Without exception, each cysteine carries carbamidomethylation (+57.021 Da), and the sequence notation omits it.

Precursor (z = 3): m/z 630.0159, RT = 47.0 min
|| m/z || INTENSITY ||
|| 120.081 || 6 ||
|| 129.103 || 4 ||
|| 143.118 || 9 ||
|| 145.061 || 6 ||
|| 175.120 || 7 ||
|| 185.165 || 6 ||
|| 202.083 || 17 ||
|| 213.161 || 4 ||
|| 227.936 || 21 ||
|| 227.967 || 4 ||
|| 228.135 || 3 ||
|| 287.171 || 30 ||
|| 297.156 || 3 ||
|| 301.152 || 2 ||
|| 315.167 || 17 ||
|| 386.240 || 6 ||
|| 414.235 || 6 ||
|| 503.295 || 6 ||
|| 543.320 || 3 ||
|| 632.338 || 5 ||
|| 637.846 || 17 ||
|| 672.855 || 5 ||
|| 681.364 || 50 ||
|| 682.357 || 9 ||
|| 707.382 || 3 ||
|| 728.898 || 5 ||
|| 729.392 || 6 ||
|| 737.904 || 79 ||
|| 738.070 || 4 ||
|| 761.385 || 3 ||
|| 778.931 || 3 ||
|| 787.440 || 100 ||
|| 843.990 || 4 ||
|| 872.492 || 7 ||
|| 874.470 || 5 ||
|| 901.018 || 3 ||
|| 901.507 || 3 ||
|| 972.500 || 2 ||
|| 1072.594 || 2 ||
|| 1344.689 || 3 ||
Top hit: SGGIVISPFRLEELTNR (0.99)
PTMs: none
Molecular formula: C83H138N24O26
Mass error: +2.4 ppm
Share of listed intensity explained: 86%
Backbone bonds with an ion: 11 of 16
Measured neutral mass: 1887.026 Da
Residues the ladder does not order: S1-G2, P8-R10, L14-N16
Peak identities: 787.440 y13 2+, 737.904 y12 2+, 681.364 y11 2+, 287.171 a4, 637.846 y10 2+, 315.167 b4, 202.083 b3, 175.120 y1, 872.492 y15 2+, 120.081 imm. F, 145.061 b2, 414.235 b5, 386.240 a5, 503.295 y4, 185.165 internal-IV-CO, 729.392 y12-NH3 2+, 632.338 y5, 728.898 y12-H2O 2+, 874.470 y7, 672.855 y11-NH3 2+, 213.161 internal-IV, 843.990 y14 2+, 778.931 y13-NH3 2+, 228.135 internal-GGI, 761.385 y6, 1344.689 y11-NH3, 297.156 b4-H2O

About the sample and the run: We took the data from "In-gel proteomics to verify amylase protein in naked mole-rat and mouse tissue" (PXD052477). The study covers Mus musculus and Heterocephalus glaber. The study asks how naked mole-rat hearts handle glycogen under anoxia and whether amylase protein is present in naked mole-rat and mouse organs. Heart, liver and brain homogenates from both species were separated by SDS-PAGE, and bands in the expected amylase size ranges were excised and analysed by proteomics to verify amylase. Conditions of this sample: extract: in-gel tryptic digest. Digestion: trypsin. Fragmentation by HCD; spectra measured on Orbitrap Exploris 480.